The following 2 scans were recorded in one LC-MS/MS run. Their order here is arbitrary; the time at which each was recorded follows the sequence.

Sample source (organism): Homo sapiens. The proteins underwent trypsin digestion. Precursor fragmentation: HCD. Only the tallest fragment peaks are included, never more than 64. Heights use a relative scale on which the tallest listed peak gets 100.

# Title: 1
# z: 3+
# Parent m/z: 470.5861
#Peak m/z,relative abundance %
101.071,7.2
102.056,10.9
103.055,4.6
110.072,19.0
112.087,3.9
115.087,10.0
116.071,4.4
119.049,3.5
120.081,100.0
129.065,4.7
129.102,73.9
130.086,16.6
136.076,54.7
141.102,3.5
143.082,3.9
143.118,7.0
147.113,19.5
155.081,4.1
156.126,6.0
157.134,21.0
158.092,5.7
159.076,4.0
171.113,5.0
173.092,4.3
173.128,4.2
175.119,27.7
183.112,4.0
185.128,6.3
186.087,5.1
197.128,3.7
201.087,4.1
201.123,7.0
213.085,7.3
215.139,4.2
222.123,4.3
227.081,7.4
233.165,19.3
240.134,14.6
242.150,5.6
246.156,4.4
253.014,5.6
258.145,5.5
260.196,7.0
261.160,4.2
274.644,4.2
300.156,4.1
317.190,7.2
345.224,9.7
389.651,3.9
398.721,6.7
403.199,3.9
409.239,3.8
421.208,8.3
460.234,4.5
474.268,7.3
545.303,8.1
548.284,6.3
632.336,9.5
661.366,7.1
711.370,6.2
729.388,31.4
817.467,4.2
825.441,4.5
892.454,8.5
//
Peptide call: FLEKYPSAEVAR
Match confidence: secure
Peak labels:
120.081  immonium F
136.076  immonium Y
729.388  y7+
175.119  y1+
233.165  a2+
240.134  internal-EK-H2O
102.056  immonium E
345.224  y3+
632.336  y6+
892.454  y8+
421.208  internal-EKY
545.303  y5+
474.268  y4+
143.118  internal-VA-CO
158.092  y1-NH3+
258.145  internal-EK
171.113  internal-VA
460.234  b8-NH3++
246.156  y2+
173.092  internal-AE-CO
261.160  b2+
201.087  internal-AE
300.156  internal-AEV
159.076  internal-SA
112.087  immonium R-NH3
403.199  internal-EKY-H2O
Recorded at 38.7 min

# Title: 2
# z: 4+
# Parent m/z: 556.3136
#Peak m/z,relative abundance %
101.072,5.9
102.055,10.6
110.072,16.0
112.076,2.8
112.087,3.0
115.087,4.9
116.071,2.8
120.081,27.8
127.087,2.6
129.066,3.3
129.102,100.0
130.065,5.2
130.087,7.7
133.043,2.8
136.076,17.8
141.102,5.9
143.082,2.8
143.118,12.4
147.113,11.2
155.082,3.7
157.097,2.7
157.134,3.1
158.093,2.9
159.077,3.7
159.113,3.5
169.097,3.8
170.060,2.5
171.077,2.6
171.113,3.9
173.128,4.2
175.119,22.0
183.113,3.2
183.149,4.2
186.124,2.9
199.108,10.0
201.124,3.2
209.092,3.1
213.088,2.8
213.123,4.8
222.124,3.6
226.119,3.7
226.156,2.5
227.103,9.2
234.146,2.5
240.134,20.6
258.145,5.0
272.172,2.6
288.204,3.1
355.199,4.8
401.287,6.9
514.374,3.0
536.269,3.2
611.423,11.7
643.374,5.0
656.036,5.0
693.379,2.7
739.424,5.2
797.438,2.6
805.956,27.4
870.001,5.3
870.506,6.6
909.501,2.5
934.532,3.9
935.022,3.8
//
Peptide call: KEPEKPIDREKTC[Carbamidomethyl]PLLLR
Match confidence: secure
Peak labels:
805.956  y13++
175.119  y1+
240.134  b2-H2O+
611.423  y5+
102.055  immonium E
401.287  y3+
870.506  y14++ isotope
870.001  y14++
258.145  b2+
643.374  y10++
355.199  b3+
934.532  y15++
169.097  b3-H2O++
288.204  y2+
112.087  immonium R-NH3
514.374  y4+
158.093  y1-NH3+
133.043  immonium C(cam)
797.438  y13-NH3++
Recorded at 15.9 min